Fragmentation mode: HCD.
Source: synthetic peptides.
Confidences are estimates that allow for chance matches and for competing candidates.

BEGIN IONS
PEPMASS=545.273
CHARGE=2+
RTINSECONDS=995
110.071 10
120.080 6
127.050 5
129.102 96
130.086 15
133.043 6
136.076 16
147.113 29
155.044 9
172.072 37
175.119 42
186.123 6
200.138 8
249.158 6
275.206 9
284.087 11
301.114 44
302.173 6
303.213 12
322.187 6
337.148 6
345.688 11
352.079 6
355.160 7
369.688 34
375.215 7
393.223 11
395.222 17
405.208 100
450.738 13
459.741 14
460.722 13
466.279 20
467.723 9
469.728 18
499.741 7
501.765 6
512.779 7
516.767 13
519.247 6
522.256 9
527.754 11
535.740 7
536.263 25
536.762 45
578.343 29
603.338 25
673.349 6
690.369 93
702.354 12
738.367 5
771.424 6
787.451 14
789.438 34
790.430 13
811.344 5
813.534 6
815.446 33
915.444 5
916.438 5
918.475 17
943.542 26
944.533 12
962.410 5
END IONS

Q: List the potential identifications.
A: GNEVSHYKR [0.99]

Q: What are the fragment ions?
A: {"imm H": 110.07, "imm Y": 136.08, "b2-NH3": 155.04, "b2": 172.07, "y1": 175.12, "b3-NH3": 284.09, "b3": 301.11, "y4^2": 302.17, "y2": 303.21, "y5^2": 345.69, "y6^2": 395.22, "y7-H2O^2": 450.74, "y7^2": 459.74, "y3": 466.28, "y8^2": 516.77, "p-H2O^2": 536.26, "p-NH3^2": 536.76, "y4": 603.34, "y5-NH3": 673.35, "y5": 690.37, "y6-H2O": 771.42, "y6": 789.44, "b8": 915.44, "y7": 918.48}